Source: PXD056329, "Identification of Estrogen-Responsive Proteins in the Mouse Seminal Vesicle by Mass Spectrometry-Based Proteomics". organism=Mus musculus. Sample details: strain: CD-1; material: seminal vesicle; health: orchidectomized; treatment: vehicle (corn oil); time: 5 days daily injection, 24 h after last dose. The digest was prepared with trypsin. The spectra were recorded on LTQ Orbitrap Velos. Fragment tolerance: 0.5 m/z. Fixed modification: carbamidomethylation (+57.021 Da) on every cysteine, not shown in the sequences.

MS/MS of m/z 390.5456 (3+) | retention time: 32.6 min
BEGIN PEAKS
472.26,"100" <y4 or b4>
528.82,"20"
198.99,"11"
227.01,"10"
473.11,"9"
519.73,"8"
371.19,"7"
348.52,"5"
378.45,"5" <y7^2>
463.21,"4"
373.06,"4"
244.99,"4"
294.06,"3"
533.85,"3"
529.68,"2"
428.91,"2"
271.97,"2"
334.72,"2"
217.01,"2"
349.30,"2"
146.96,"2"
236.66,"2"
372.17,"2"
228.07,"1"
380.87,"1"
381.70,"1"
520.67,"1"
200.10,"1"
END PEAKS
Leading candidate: EERGLLAEPR - moderate, 70%
Precursor neutral mass: 1168.615 Da